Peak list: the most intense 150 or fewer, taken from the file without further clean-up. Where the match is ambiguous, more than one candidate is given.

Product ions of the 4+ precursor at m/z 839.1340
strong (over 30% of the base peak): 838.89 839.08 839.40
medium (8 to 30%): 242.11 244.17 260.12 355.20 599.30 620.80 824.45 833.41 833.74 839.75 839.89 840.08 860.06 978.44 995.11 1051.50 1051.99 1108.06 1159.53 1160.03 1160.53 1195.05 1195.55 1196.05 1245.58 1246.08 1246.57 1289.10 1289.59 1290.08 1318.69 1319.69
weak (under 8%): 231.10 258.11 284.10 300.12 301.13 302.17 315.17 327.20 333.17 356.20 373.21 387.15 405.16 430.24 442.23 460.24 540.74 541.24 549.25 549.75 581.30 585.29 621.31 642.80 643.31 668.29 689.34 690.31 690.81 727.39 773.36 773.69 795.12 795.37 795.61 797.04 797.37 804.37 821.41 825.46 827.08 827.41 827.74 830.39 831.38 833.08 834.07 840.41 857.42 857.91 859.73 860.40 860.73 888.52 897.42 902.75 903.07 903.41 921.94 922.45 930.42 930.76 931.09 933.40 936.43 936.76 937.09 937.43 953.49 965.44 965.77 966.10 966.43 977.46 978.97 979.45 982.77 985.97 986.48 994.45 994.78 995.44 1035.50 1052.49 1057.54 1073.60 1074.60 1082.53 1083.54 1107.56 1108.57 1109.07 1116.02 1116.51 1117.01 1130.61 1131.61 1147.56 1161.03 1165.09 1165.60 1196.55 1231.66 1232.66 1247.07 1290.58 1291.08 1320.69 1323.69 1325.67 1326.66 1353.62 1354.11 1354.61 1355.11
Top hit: SATLSSTESTASEMQEEMKGSVEEPKPEEPK, probability 99%
PTMs: none
Error: -3.1 ppm
Backbone bonds with an ion: 22 of 30
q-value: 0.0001
Measured neutral mass: 3352.507 Da
Fragment ions:
231.10,TE internal
242.11,b3-H2O
244.17,y2
258.11,QE internal
260.12,b3
302.17,TLS internal
355.20,b4-H2O
356.20,b4-H2O+i
373.21,b4
387.15,QEE internal
405.16,SSTE internal
442.23,b5-H2O
460.24,b5
581.30,y5-H2O
599.30,y5
727.39,y6
773.36,y20(3+)
797.04,y21(3+)
797.37,y21(3+)+i
824.45,y7
857.42,y15(2+)
859.73,y23(3+)
860.06,y23(3+)+i
860.40,y23(3+)+2i
860.73,y23(3+)+3i
902.75,y24(3+)
921.94,y16(2+)
936.43,y25(3+)
953.49,y8
965.44,b10
966.43,b10+i
977.46,y17-NH3(2+)
985.97,y17(2+)
986.48,y17(2+)+i
994.45,b28(3+)
994.78,b28(3+)+i
995.11,b28(3+)+2i
995.44,b28(3+)+3i
1051.50,y18(2+)
1051.99,y18(2+)+i
1052.49,y18(2+)+2i
1082.53,y9
1083.54,y9+i
1116.02,y19(2+)
1116.51,y19(2+)+i
1117.01,y19(2+)+2i
1159.53,y20(2+)
1160.03,y20(2+)+i
1160.53,y20(2+)+2i
1161.03,y20(2+)+3i
1195.05,y21(2+)
1195.55,y21(2+)+i
1196.05,y21(2+)+2i
1196.55,y21(2+)+3i
1245.58,y22(2+)
1246.08,y22(2+)+i
1246.57,y22(2+)+2i
1247.07,y22(2+)+3i
1289.10,y23(2+)
1289.59,y23(2+)+i
1290.08,y23(2+)+2i
1290.58,y23(2+)+3i
1325.67,y12
1353.62,y24(2+)
1354.11,y24(2+)+i
1354.61,y24(2+)+2i
1355.11,y24(2+)+3i

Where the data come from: Species in the dataset: Homo sapiens and Mus musculus. enzyme=trypsin. Spectra were acquired on Q Exactive.